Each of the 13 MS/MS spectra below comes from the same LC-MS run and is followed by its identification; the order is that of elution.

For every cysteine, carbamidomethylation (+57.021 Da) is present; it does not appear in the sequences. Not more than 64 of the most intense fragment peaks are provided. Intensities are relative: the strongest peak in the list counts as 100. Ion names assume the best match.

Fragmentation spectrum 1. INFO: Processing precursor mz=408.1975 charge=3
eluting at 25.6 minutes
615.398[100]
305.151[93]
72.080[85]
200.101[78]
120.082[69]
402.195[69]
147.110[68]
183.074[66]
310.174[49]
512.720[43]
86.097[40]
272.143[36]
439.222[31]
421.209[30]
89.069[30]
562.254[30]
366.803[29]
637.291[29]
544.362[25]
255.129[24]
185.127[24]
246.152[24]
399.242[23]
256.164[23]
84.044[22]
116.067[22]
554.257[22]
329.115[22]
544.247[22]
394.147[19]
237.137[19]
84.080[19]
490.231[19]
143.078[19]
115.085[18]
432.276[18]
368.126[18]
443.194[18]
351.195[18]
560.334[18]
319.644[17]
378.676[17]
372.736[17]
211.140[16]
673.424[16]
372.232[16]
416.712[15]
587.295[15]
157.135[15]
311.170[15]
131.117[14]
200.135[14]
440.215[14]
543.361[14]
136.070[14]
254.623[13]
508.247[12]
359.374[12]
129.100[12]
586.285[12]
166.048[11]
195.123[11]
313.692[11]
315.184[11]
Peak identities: y1 147.11 | y2 310.17 | y3 439.22 | y4 586.29 | y8^2 512.72 | y9^2 562.25 | b5 508.25 | b5^2 254.62 | b6 637.29 | y3-H2O 421.21 | b5-H2O 490.23 | precursor-H2O^3 402.20 | imm(V) 72.08 | imm(E-H2O) 84.04 | imm(K-NH3) 84.08 | imm(F) 120.08
Candidate: VVHGDEFEYK, probability 0.99
Elemental formula: C56H79N13O18
Precursor error: +3.3 ppm
Bond coverage: 7 of 9
Residues the ladder does not order: H3-D5

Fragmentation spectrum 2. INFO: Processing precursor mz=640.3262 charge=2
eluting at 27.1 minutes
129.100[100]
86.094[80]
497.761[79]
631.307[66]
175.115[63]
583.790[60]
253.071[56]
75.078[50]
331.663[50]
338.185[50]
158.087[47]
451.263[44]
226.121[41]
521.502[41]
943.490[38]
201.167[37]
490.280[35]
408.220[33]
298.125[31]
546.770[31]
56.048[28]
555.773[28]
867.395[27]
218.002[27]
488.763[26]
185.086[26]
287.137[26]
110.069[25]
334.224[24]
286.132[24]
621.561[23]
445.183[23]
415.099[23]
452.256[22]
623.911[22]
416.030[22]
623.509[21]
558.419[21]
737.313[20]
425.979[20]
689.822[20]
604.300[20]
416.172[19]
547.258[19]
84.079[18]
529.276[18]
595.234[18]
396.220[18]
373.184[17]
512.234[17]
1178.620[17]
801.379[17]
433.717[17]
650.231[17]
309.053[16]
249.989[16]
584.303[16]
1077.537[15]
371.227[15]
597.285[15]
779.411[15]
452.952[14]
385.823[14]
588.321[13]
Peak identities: y2 338.19 | y3 451.26 | y4 588.32 | y6^2 433.72 | y7^2 497.76 | y9^2 583.79 | y7-H2O^2 488.76 | y8-NH3^2 546.77 | b4-H2O 396.22 | b5-NH3 512.23 | precursor-H2O^2 631.31 | imm(L/I) 86.09 | imm(H) 110.07
Candidate: LGDKDYHLYR, probability 0.99
Elemental formula: C58H86N16O17
Precursor error: +1.7 ppm
Bond coverage: 6 of 9
Residues the ladder does not order: G2-D3, D5-Y6, Y9-R10

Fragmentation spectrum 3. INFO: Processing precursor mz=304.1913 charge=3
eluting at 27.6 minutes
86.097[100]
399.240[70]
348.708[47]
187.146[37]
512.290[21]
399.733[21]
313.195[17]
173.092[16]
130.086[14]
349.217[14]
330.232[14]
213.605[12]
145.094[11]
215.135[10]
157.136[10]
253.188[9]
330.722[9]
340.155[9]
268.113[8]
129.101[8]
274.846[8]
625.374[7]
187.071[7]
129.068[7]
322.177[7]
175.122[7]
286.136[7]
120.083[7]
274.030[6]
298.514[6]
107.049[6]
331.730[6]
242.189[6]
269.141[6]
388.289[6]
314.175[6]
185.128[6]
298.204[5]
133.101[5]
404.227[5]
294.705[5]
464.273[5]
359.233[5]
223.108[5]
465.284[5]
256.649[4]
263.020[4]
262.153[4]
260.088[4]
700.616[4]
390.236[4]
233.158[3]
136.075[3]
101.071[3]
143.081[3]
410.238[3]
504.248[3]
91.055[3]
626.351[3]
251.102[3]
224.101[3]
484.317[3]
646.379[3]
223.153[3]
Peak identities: y1 175.12 | y2 262.15 | y4 512.29 | y4^2 256.65 | y5 625.37 | y5^2 313.20 | y6^2 348.71 | y7^2 399.24 | b2 215.14 | y7-H2O^2 390.24 | a2 187.15 | precursor-NH3^3 298.51 | internal TA 173.09 | internal AL 185.13 | imm(L/I) 86.10
Candidate: LTALLHSR, probability 0.90
Elemental formula: C40H71N13O11
Precursor error: +13.7 ppm
Bond coverage: 6 of 7
Residues the ladder does not order: L5-H6

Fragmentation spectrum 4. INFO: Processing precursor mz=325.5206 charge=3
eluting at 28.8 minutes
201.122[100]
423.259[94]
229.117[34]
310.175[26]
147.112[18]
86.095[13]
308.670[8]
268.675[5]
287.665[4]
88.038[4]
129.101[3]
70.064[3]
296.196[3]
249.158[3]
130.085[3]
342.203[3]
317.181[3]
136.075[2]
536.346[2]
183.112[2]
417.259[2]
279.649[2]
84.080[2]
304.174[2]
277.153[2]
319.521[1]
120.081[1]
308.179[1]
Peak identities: y1 147.11 | y5^2 279.65 | b2 304.17 | b3 417.26 | y1-H2O 129.10 | y1-NH3 130.09 | y2-NH3 201.12 | precursor-H2O^3 319.52 | imm(P) 70.06 | imm(K-NH3) 84.08 | imm(L/I) 86.10 | imm(F) 120.08
Candidate: FRLPENAK, probability 0.90
Elemental formula: C44H71N13O12
Precursor error: +5.6 ppm
Bond coverage: 3 of 7
Residues the ladder does not order: F1-R2, P4-A7

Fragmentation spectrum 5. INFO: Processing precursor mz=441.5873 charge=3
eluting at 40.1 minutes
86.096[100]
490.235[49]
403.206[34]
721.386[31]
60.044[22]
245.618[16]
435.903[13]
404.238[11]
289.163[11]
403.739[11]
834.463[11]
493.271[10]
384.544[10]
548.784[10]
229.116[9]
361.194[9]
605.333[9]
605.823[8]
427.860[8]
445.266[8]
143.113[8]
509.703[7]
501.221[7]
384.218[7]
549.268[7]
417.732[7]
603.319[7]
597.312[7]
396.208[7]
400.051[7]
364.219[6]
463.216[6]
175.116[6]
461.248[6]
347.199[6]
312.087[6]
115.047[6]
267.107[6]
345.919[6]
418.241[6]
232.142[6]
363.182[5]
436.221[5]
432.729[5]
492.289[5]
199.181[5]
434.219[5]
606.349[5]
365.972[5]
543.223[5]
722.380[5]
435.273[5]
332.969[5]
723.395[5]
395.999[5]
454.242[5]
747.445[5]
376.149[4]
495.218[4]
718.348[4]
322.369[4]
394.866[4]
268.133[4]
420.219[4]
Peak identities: y1 175.12 | y2 232.14 | y3 363.18 | y4 434.22 | y11^2 548.78 | y12^2 605.33 | b4 492.29 | b7 747.45 | b9^2 445.27 | a2 199.18 | precursor-NH3^3 435.90 | imm(L/I) 86.10
Candidate: IIQHLAAAAAMGR, probability 0.99
Elemental formula: C57H99N19O15S
Precursor error: +8.5 ppm
Bond coverage: 8 of 12
Residues the ladder does not order: Q3-H4, L5-A7

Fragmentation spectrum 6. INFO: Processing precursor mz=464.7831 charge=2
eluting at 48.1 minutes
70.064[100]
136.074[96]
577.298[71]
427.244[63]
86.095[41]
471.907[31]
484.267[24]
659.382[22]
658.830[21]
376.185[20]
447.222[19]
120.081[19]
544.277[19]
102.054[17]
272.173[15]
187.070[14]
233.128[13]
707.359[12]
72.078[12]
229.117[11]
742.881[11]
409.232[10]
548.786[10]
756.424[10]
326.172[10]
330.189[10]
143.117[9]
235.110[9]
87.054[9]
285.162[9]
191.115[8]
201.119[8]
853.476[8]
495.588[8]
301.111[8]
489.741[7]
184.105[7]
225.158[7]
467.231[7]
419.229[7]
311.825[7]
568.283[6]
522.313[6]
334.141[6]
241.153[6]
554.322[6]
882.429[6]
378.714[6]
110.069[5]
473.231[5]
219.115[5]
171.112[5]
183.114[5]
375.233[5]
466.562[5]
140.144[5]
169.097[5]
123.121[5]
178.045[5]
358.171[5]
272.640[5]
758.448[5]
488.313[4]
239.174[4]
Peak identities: y3 375.23 | y4 488.31 | y6 659.38 | y6^2 330.19 | y7 758.45 | b2 171.11 | b6 554.32 | a2 143.12 | imm(V) 72.08 | imm(L/I) 86.10 | imm(N) 87.05
Candidate: GLVGNIISR, probability 0.90
Elemental formula: C40H73N13O12
Precursor error: +1.6 ppm
Bond coverage: 4 of 8
Residues the ladder does not order: G1-L2, G4-N5, I7-R9

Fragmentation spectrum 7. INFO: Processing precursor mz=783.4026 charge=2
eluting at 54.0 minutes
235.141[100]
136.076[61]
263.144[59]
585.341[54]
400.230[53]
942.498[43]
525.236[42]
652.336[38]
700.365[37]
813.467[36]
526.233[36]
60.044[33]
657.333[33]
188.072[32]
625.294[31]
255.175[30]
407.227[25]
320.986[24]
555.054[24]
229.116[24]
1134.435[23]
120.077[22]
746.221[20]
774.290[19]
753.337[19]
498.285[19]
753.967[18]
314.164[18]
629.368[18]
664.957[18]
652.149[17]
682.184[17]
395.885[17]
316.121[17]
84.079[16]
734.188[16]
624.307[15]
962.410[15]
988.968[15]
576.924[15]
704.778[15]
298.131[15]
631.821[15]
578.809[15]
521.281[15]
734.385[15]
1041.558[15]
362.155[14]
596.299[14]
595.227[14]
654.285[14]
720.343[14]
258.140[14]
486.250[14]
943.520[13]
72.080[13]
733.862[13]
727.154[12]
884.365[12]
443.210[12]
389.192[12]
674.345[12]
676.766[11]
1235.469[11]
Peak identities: y4 400.23 | y6 585.34 | y7 700.37 | y8 813.47 | y8^2 407.23 | y9 942.50 | y10 1041.56 | y10^2 521.28 | y11^2 578.81 | y12^2 652.34 | y13^2 733.86 | b4 525.24 | b5 624.31 | b6 753.34 | a2 235.14 | imm(V) 72.08 | imm(F) 120.08 | imm(Y) 136.08
Candidate: VYFDVEIDGKPAGR, probability 0.99
Elemental formula: C71H108N18O22
Precursor error: +1.3 ppm
Bond coverage: 9 of 13
Residues the ladder does not order: G9-K10, P11-R14

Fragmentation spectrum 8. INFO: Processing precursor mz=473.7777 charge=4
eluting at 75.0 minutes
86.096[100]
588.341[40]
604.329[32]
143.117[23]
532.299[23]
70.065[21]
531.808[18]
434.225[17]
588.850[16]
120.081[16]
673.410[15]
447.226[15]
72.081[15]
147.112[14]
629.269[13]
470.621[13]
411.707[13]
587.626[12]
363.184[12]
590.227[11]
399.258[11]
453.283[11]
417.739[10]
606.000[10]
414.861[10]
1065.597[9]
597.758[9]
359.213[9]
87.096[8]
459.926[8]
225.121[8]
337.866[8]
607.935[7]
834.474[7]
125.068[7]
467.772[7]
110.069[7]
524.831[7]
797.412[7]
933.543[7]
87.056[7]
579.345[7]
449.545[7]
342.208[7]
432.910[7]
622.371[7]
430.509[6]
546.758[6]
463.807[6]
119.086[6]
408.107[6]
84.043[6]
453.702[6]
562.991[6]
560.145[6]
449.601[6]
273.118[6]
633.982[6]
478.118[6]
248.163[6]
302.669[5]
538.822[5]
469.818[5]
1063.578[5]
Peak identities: y1 147.11 | y2 248.16 | y3 363.18 | y4 434.23 | y6 604.33 | y6^2 302.67 | y7^2 359.21 | b7 834.47 | b7^2 417.74 | b8 933.54 | b9^2 531.81 | b10^2 588.34 | b10-H2O^2 579.35 | imm(V) 72.08 | imm(E-H2O) 84.04 | imm(L/I) 86.10 | imm(N) 87.06 | imm(H) 110.07
Candidate: LKNHVELVELLGIADTK, probability 0.99
Elemental formula: C85H146N22O26
Precursor error: +2.0 ppm
Bond coverage: 9 of 16
Residues the ladder does not order: L1-L7, G12-I13

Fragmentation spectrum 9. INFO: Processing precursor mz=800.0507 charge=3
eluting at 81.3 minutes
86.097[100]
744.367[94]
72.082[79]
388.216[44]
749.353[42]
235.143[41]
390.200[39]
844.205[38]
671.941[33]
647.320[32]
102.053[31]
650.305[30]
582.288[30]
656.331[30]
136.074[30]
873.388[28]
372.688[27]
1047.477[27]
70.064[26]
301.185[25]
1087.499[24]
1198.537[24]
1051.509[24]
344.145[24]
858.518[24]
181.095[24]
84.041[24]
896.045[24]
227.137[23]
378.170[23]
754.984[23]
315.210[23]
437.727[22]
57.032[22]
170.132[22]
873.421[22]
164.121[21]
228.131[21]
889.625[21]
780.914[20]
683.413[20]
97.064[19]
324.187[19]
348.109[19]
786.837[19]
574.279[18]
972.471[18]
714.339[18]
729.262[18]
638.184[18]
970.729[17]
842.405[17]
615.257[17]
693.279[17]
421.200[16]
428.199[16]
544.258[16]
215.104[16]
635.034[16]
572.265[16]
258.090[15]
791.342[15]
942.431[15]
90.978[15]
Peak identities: y3 301.19 | y4 388.22 | y6 647.32 | y7 744.37 | y7^2 372.69 | y8 873.42 | y9 972.47 | y10 1087.50 | y10^2 544.26 | b7 842.41 | y2-NH3 227.14 | y8-H2O^2 428.20 | y11-H2O 1198.54 | b9-H2O 1051.51 | a2 235.14 | internal DV 215.10 | internal LN 228.13 | internal PC 258.09 | internal EDV 344.15 | imm(P) 70.06 | imm(V) 72.08 | imm(L/I) 86.10 | imm(Y) 136.07
Candidate: VYSSYLELNLEDVEPCVSGPK, probability 0.90
Elemental formula: C106H164N24O37S
Precursor error: -4.5 ppm
Bond coverage: 8 of 20
Residues the ladder does not order: V1-E7, L8-E11, C16-V17, G19-K21

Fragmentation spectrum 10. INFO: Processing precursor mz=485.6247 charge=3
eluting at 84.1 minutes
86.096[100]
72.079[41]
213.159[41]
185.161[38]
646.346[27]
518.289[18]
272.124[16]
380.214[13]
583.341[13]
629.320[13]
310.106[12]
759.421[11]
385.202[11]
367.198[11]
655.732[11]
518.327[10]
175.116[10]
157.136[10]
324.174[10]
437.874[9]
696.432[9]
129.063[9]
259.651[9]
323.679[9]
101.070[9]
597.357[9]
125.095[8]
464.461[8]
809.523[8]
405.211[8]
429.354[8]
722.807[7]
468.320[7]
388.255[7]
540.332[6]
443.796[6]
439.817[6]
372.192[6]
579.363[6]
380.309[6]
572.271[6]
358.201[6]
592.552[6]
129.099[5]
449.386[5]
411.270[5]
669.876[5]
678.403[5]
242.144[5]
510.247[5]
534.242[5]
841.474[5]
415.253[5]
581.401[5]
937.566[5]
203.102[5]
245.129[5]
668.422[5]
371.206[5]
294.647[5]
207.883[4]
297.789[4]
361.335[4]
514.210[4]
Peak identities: y1 175.12 | y3 405.21 | y4 518.29 | y4^2 259.65 | y5 646.35 | y5^2 323.68 | y6 759.42 | y12^2 678.40 | b2 213.16 | b5 540.33 | b6 597.36 | b7 696.43 | b8 809.52 | b9 937.57 | y5-NH3 629.32 | y7-NH3 841.47 | y12-NH3^2 669.88 | a2 185.16 | internal DGV 272.12 | imm(V) 72.08 | imm(L/I) 86.10 | imm(Q) 101.07
Candidate: VLVLDGVIQLTER, probability 0.99
Elemental formula: C65H115N17O20
Precursor error: +1.3 ppm
Bond coverage: 9 of 12
Residues the ladder does not order: V3-D5, T11-E12

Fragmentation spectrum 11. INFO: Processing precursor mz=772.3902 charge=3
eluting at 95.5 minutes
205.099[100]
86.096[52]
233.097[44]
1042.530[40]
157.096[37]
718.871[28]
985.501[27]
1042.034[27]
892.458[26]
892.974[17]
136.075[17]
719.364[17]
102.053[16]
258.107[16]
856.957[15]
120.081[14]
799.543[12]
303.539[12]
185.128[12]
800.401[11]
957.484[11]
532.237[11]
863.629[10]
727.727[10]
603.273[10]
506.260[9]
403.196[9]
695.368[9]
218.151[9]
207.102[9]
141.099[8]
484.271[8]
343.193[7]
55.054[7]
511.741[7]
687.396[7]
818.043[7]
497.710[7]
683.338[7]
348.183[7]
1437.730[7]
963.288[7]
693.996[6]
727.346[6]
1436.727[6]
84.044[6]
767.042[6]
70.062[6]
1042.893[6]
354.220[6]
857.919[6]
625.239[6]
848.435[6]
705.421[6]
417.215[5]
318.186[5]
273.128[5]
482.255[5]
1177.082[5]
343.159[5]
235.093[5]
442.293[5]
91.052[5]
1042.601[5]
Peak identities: y2 218.15 | y13 1436.73 | y13^2 718.87 | y14^2 800.40 | y15^2 856.96 | y16^2 892.46 | y18^2 985.50 | y19^2 1042.03 | b2 233.10 | b4 403.20 | b5 532.24 | b6 603.27 | y15-NH3^2 848.44 | a2 205.10 | a3 318.19 | internal AL 185.13 | internal GEA 258.11 | internal VDQ 343.16 | imm(E-H2O) 84.04 | imm(L/I) 86.10 | imm(Y) 136.08 | y19^2+i 1042.53 | y13+i 1437.73
Candidate: TMLGEALYPLVDQLEHESAAK, probability 0.90
Elemental formula: C102H163N25O34S
Precursor error: -1.2 ppm
Bond coverage: 8 of 20
Residues the ladder does not order: T1-M2, P9-A19, A20-K21

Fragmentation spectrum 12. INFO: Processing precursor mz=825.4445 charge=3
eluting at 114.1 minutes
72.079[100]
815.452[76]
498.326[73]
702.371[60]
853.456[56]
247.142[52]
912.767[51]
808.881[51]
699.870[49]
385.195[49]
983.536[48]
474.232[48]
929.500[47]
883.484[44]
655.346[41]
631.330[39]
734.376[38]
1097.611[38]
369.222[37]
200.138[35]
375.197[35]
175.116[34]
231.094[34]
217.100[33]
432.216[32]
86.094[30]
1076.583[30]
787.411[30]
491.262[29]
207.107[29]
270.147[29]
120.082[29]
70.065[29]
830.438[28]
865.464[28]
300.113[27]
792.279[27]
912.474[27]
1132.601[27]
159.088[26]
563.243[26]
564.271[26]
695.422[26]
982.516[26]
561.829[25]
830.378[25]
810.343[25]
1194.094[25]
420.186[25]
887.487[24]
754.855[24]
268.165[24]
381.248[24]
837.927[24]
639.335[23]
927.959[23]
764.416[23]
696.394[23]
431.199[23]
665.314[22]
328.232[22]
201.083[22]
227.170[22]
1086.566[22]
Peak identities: y1 175.12 | y5 631.33 | y6 702.37 | y7 815.45 | y8 929.50 | y9 1076.58 | y14^2 787.41 | y15^2 837.93 | b2 227.17 | b5 498.33 | b11 1097.61 | y8-NH3 912.47 | b4-H2O 381.25 | b7-NH3 696.39 | b9-H2O 883.48 | internal FNL 375.20 | imm(P) 70.07 | imm(V) 72.08 | imm(L/I) 86.09 | imm(F) 120.08
Candidate: LLTAVSQSTPVTEAFNLADDILR, probability 0.90
Elemental formula: C109H180N28O37
Precursor error: +2.1 ppm
Bond coverage: 11 of 22
Residues the ladder does not order: T3-V5, S6-S8, P10-V11, T12-A14, D19-L22

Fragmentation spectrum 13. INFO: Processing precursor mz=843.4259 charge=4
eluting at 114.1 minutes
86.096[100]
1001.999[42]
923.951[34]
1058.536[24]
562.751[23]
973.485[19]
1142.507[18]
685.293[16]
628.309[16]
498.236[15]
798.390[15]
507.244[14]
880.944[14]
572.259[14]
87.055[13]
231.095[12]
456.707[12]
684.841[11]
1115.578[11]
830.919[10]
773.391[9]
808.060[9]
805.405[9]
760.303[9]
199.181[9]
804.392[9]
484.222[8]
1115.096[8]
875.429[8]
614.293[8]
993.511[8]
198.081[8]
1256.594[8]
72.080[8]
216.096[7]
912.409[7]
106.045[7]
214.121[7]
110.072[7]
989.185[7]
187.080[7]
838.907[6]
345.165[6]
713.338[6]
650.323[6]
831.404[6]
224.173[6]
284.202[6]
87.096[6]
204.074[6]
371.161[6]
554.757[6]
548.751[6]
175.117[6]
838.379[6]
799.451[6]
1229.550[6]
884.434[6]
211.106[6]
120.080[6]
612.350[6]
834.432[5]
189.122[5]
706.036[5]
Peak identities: y1 175.12 | y6 804.39 | y7 875.43 | y13^2 773.39 | y14^2 830.92 | y16^2 923.95 | y17^2 973.49 | y18^2 1002.00 | y19^2 1058.54 | y19^3 706.04 | y20^2 1115.10 | b6 685.29 | b7 798.39 | b8 912.41 | b8^2 456.71 | b9^2 507.24 | b10 1142.51 | b11^2 628.31 | b12^2 684.84 | b9-H2O^2 498.24 | b10-H2O^2 562.75 | precursor-H2O^4 838.91 | internal NT 216.10 | internal TE 231.10 | imm(V) 72.08 | imm(L/I) 86.10 | imm(N) 87.06 | imm(H) 110.07 | imm(F) 120.08
Candidate: HEEFAALNTEILGVSVDSVFSHLAWVQTDR, probability 0.90
Elemental formula: C151H228N40O48
Precursor error: +3.4 ppm
Bond coverage: 14 of 29
Residues the ladder does not order: H1-A6, S15-V16, S18-L23, W25-D29

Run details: This sample is of Morus alba origin. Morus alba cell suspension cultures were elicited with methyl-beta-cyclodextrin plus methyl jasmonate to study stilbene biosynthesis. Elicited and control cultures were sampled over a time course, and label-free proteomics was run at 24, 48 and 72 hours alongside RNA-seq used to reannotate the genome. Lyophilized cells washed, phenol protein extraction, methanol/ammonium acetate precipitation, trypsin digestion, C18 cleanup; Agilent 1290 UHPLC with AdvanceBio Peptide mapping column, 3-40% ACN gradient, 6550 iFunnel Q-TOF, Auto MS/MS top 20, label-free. The sample: material: suspension culture cells; extract: total protein, phenol extraction, tryptic digest; treatment: control (unelicited); time: 24 h. Digestion was done with trypsin. Fragmentation: CID; instrument: 6550 iFunnel Q-TOF LC/MS.